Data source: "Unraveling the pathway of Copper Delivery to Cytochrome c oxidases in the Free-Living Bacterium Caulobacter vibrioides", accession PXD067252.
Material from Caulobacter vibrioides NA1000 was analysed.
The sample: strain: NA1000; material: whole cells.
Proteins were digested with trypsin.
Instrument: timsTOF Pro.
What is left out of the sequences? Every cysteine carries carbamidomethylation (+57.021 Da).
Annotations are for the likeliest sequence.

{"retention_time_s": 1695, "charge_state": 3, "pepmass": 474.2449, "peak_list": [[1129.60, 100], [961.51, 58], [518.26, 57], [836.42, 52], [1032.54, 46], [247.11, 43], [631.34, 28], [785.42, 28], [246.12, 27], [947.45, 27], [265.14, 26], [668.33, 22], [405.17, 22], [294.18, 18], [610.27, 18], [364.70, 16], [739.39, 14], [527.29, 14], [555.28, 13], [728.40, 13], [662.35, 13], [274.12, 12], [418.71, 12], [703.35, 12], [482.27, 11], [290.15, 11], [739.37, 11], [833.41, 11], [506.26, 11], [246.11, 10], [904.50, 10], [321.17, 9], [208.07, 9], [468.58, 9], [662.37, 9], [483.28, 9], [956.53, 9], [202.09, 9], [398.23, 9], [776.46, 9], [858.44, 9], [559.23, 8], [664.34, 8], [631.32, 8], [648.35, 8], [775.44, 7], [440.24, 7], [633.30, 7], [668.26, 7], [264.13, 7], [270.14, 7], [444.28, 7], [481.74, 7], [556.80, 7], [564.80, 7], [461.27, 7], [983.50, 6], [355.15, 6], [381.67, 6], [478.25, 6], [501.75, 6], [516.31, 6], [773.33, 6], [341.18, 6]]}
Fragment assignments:
m/z 264.13: a2
m/z 274.12: b2-H2O
m/z 294.18: y2
m/z 482.27: internal IRPD
m/z 506.26: y4
m/z 555.28: b10-H2O++
m/z 556.80: y10-NH3++
m/z 662.37: y5
m/z 775.44: y6
m/z 904.50: y7
m/z 961.51: y8
m/z 1032.54: y9
m/z 1129.60: y10
Interpretation: QYPAGEIRPDFK (very high)
Formula: C65H97N17O19
Calculated monoisotopic mass: 1419.7147 Da
Intensity explained: 31%
Backbone bonds with an ion: 8 of 11
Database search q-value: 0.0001
Species: Caulobacter vibrioides
Order not shown by the fragments: Q1-Y2, P9-D10, F11-K12